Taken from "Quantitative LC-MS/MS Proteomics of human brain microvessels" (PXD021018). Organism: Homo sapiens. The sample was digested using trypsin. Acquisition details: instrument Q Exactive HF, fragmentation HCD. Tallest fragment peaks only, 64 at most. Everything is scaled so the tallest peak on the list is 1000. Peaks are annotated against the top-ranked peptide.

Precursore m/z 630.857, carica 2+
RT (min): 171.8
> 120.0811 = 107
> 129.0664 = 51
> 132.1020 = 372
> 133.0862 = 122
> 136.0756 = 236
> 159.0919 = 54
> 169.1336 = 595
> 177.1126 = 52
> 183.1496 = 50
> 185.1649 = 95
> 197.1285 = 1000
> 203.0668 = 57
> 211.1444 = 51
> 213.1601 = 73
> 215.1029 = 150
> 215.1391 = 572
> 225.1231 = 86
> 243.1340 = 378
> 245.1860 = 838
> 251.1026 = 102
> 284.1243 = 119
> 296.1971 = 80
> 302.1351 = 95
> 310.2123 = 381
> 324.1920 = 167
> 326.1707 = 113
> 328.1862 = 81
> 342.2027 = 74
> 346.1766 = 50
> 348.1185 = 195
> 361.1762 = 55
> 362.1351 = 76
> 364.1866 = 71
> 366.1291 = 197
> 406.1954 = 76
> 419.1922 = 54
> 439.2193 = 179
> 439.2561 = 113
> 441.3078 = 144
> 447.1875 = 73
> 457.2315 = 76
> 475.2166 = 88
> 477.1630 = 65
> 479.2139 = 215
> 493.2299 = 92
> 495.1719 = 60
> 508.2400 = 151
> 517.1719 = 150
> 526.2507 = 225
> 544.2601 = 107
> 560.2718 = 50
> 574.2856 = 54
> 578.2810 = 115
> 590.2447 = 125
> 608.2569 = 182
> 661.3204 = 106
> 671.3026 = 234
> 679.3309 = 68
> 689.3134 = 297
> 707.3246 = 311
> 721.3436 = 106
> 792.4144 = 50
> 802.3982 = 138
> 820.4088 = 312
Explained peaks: {"y1 +L": 132.1020, "y2 +I": 245.1860, "y4 +PV": 441.3078, "b2 +EI": 243.1340, "b3 +V": 342.2027, "b4 +D": 457.2315, "b5 +S": 544.2601, "b6 +Y": 707.3246, "b7 +L": 820.4088, "b2-18": 225.1231, "b3-18": 324.1920, "b4-18": 439.2193, "b5-18": 526.2507, "b6-18": 689.3134, "b7-18": 802.3982, "a2": 215.1391, "a6": 679.3309, "a7": 792.4144, "int(PV-28)": 169.1336, "int(LP-28)": 183.1496, "int(IV-28)": 185.1649, "int(PV)": 197.1285, "int(DS)": 203.0668, "int(LP)": 211.1444, "int(IV)": 213.1601, "int(VD)": 215.1029, "int(SY)": 251.1026, "int(VDS-18)": 284.1243, "int(VDS)": 302.1351, "int(LPV)": 310.2123, "int(IVD)": 328.1862, "int(SYL-18)": 346.1766, "int(DSY-18)": 348.1185, "int(SYL)": 364.1866, "int(DSY)": 366.1291, "int(DSYL)": 479.2139, "immonium Y": 136.0756}
Leading candidate: EIVDSYLPVIL, probability 99%
Calculated mass: 1259.7013 Da | Share of listed intensity explained: 76% | Bond coverage: 8 of 10 | Precursor neutral mass: 1259.699 Da | Cleavage: one end was not made by the enzyme